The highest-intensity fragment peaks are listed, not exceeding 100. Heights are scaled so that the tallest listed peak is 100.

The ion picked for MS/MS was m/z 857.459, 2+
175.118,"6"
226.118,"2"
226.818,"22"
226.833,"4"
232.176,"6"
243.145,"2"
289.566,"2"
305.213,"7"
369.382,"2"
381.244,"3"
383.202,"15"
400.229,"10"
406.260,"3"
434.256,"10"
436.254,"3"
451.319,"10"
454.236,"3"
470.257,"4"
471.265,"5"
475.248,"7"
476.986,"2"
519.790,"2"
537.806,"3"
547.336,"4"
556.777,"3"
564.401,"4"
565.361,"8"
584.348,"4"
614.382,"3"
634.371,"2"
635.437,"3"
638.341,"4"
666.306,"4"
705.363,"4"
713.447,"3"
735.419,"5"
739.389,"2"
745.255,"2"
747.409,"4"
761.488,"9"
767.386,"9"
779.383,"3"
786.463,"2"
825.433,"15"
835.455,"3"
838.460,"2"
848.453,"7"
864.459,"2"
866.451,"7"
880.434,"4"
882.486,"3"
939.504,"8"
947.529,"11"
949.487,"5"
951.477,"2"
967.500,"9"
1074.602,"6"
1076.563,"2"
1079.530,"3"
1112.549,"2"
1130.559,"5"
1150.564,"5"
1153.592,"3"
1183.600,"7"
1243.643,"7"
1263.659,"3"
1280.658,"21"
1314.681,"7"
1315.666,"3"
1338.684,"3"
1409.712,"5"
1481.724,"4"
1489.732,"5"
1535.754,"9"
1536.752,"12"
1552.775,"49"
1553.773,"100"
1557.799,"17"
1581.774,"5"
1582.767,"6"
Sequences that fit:
1. [+304.2071]-EGFEVTYLAPQR (confident)
Modifications: a TMTpro tag on the N-terminus
Elemental formula: C72[13C]7H121N17[15N]2O23
Monoisotopic mass: 1712.9058 Da
Explained intensity: 30%
Backbone bonds with an ion: 9 of 11
Precursor neutral mass: 1712.903 Da
Fragment annotation:
y(1): 175.118
y(3): 400.229
y(4): 471.265
y(5): 584.348
y(6): 747.409
y(7): 848.453
y(8): 947.529
y(9): 1076.563
y(11): 1280.658
b(1): 434.256
b(3): 638.341
b(4): 767.386
b(5): 866.451
b(6): 967.500
b(7): 1130.559
b(8): 1243.643
b(9): 1314.681
y(3)-NH3: 383.202
y(4)-NH3: 454.236
b(6)-H2O: 949.487
b(7)-H2O: 1112.549
a(1): 406.260
a(4): 739.389
a(5): 838.460
a(6): 939.504
tag ion: 305.213

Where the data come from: Digested with trypsin. Spectra were acquired on Orbitrap Fusion Lumos.